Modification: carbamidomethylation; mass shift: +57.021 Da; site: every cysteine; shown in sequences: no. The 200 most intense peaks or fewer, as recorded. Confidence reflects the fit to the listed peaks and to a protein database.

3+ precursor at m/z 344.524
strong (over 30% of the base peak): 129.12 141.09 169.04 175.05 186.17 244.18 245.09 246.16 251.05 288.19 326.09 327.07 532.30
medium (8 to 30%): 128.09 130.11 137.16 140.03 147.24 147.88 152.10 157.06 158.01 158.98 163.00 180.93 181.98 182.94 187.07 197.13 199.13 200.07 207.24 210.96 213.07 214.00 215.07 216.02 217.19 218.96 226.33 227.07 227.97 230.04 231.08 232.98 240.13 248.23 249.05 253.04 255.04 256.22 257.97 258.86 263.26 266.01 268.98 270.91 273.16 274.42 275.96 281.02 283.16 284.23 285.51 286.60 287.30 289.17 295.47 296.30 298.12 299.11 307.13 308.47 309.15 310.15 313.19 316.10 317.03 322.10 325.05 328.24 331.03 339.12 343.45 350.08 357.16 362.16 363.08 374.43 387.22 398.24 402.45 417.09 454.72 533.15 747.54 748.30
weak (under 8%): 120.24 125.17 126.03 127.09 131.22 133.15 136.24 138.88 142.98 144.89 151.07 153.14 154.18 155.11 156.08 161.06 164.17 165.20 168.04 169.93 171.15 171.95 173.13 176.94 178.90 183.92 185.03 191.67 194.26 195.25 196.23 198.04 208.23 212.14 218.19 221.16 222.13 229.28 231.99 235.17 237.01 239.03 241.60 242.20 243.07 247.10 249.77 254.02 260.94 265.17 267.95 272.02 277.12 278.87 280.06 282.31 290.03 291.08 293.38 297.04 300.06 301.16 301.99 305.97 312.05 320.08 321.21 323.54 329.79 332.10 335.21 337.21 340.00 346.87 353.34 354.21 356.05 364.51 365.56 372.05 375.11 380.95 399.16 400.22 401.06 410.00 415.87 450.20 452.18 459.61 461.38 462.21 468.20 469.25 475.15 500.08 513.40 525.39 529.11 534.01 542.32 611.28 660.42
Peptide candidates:
1) ANVSKDELR | 90%
Modified residues: none | Chemical formula: C42H74N14O16 | Explained intensity: 13% | Cleavages seen: 7 of 8 | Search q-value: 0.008 | Protein's organism: Saccharomyces cerevisiae | Residues the ladder does not order: A1-N2
Fragment assignments:
y1 175.05
y2 288.19
y3 417.09
y4 532.30
y5 660.42
y6 747.54
y6++ 374.43
b2 186.17
b5++ 251.05
b2-NH3 169.04
y4 isotope 533.15

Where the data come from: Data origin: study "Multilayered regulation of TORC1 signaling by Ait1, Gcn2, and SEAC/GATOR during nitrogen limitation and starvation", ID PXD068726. The sample is from Saccharomyces cerevisiae. enzyme=trypsin. The instrument used was Orbitrap Fusion Lumos. MS2 resolution: low (0.5 m/z tolerance).